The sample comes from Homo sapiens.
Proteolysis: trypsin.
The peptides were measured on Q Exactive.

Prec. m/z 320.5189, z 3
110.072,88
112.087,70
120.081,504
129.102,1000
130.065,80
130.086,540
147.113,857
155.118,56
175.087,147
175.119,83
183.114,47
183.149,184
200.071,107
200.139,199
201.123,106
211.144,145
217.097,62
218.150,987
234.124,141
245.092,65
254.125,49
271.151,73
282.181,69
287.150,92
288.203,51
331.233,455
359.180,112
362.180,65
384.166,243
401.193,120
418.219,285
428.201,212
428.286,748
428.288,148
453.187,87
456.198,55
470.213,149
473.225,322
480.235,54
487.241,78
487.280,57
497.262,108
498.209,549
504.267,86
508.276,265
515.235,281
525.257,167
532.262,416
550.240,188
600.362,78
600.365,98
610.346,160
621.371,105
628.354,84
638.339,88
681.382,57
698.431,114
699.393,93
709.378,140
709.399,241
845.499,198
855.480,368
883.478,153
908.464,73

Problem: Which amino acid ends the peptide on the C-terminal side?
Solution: Lysine [K].

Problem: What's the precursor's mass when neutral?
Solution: M = (m/z − 1.00728) × 3 = 958.535 Da.

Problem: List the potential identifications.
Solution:
#1 NFRNPLAK | 99%

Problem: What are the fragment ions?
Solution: 129.102: y1-H2O, 218.150: y2, 147.113: y1, 428.286: y4, 130.086: y1-NH3, 120.081: imm. F, 331.233: y3, 532.262: b4, 418.219: b3, 515.235: b4-NH3, 200.139: y2-H2O, 845.499: y7, 183.149: PL-CO internal, 211.144: PL internal, 234.124: a2, 401.193: b3-NH3, 698.431: y6, 201.123: y2-NH3, 504.267: a4, 271.151: RN internal, 112.087: imm. R-NH3, 282.181: PLA internal, 245.092: b2-NH3

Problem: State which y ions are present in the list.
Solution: y1, y2, y3, y4, y6 and y7.